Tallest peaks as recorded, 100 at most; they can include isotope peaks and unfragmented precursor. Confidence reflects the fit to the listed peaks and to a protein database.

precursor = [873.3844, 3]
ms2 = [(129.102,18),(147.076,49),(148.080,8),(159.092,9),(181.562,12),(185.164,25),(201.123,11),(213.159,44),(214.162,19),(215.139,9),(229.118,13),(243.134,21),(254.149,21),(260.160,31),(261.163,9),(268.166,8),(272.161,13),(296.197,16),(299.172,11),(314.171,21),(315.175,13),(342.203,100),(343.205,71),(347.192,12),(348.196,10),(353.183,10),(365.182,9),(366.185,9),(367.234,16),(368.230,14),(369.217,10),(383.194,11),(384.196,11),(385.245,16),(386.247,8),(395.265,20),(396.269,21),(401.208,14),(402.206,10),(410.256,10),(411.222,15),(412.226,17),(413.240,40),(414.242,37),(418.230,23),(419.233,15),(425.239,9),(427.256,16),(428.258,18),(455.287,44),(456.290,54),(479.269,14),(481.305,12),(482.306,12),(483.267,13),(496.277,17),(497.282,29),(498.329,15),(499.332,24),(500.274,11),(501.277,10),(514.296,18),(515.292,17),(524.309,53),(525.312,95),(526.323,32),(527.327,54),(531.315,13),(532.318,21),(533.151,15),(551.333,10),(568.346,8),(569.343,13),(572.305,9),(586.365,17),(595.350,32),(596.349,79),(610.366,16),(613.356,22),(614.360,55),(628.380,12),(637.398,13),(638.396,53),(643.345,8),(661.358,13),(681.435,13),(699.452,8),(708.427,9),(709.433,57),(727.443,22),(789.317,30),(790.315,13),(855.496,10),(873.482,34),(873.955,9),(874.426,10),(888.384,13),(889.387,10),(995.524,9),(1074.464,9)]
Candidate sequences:
- QGIAAKVGTGEPC[Carbamidomethyl]C[Carbamidomethyl]DWVGDEGAGHF (confidence 90%)
Modifications: carbamidomethylation on C13 and carbamidomethylation on C14 | Precursor error: -0.5 ppm | Share of listed intensity explained: 6% | Taxon: Homo sapiens | Observed mass: 2617.131 Da
Peak labels: 789.32 y8 | 790.32 y8 iso1 | 569.34 b6 | 888.38 y9 | 299.17 b3 | 889.39 y9 iso1 | 353.18 b4-NH3 | 551.33 b6-H2O | 159.09 W immonium | 1074.46 y10 | 995.52 b11-NH3

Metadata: The analysed material came from Homo sapiens. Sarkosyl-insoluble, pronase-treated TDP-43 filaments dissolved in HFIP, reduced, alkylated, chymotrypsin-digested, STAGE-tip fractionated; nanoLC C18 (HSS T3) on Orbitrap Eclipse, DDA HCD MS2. Digestion of the proteins employed chymotrypsin. Run on Orbitrap Eclipse, fragmented with HCD.